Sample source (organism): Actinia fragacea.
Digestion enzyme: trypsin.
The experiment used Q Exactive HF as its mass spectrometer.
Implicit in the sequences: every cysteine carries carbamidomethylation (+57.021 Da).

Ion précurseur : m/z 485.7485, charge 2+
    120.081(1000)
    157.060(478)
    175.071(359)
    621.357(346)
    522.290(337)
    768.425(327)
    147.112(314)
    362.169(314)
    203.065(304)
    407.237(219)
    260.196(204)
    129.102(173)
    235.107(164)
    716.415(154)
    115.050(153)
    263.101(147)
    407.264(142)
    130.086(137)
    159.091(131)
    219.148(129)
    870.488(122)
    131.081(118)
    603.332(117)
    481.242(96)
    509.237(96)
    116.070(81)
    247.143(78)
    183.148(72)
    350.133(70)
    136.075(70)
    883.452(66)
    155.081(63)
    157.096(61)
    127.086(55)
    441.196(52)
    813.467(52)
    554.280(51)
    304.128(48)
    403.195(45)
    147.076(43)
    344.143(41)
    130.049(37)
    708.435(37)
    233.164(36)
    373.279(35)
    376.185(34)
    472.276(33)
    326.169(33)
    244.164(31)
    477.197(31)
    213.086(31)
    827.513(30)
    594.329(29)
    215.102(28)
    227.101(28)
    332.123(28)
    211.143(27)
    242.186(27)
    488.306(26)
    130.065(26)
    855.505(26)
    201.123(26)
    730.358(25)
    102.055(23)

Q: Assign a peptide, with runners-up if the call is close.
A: {"SDFVDFIK": 0.99}

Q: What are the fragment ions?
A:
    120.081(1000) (imm F)
    157.060(478) (?)
    175.071(359) (a2)
    621.357(346) (y5)
    522.290(337) (y4)
    768.425(327) (y6)
    147.112(314) (y1)
    362.169(314) (int DFV)
    203.065(304) (b2)
    407.237(219) (?)
    260.196(204) (y2)
    129.102(173) (y1-H2O)
    235.107(164) (int DF-CO)
    716.415(154) (?)
    115.050(153) (?)
    263.101(147) (int DF)
    407.264(142) (y3)
    130.086(137) (y1-NH3)
    159.091(131) (?)
    219.148(129) (int FV-CO)
    870.488(122) (?)
    131.081(118) (?)
    603.332(117) (?)
    481.242(96) (?)
    509.237(96) (int FVDF)
    116.070(81) (?)
    247.143(78) (int FV)
    183.148(72) (?)
    350.133(70) (b3)
    136.075(70) (?)
    883.452(66) (y7)
    155.081(63) (?)
    157.096(61) (?)
    127.086(55) (?)
    441.196(52) (?)
    813.467(52) (?)
    554.280(51) (?)
    304.128(48) (?)
    403.195(45) (?)
    147.076(43) (?)
    344.143(41) (?)
    130.049(37) (?)
    708.435(37) (?)
    233.164(36) (?)
    373.279(35) (?)
    376.185(34) (int DFI)
    472.276(33) (?)
    326.169(33) (?)
    244.164(31) (?)
    477.197(31) (int DFVD)
    213.086(31) (?)
    827.513(30) (?)
    594.329(29) (?)
    215.102(28) (int VD)
    227.101(28) (?)
    332.123(28) (b3-H2O)
    211.143(27) (?)
    242.186(27) (y2-H2O)
    488.306(26) (?)
    130.065(26) (?)
    855.505(26) (?)
    201.123(26) (?)
    730.358(25) (?)
    102.055(23) (?)

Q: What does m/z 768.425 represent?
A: Ion y6 is the peak at m/z 768.425: the last 6 residues (FVDFIK), charge 1+.

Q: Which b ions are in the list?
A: b2 and b3.

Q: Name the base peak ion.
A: m/z 120.081: imm F, the immonium ion of phenylalanine.

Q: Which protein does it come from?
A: Protein disulfide-isomerase (LOC116299976, A0A6P8I7L6, Actinia tenebrosa), residues 1253 to 1260.